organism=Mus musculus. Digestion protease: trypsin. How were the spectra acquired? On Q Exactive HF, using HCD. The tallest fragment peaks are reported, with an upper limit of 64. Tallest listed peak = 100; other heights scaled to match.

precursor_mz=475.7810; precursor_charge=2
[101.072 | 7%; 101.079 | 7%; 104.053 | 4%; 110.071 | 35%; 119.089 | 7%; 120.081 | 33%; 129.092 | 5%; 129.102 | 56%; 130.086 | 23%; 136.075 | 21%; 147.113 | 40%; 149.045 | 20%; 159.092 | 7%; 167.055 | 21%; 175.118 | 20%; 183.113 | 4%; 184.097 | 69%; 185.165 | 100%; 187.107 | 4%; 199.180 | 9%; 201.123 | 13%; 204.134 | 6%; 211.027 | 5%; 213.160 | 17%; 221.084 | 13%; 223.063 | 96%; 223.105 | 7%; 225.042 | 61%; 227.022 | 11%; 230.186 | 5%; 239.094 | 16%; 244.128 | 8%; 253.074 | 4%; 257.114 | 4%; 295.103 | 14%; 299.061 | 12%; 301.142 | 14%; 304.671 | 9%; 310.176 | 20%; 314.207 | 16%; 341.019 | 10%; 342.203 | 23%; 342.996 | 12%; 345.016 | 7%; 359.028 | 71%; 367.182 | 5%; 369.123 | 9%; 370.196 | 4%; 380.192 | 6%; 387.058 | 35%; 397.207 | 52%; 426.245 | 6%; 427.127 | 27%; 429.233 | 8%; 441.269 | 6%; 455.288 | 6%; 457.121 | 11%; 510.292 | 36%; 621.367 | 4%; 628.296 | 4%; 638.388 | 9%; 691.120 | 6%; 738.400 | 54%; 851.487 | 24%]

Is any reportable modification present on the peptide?
Yes. The peptide carries the following: succinylation on K3.

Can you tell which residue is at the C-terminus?
Lysine [K].

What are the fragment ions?
  147.113 y1 +K
  310.176 y2 +Y
  397.207 y3 +S
  510.292 y4 +I
  738.400 y5 +K[Succinyl]
  851.487 y6 +L
  426.245 y6(2+)
  213.160 b2 +VL
  441.269 b3 +K[Succinyl]
  129.102 y1-18
  130.086 y1-17
  185.165 a2
  429.233 K[Succinyl]IS internal
  455.288 LK[Succinyl]I internal
  136.075 imm(Y)

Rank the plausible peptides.
VLK[Succinyl]ISYK
Estimated confidence: 99%

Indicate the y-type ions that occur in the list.
y1, y2, y3, y4, y5 and y6.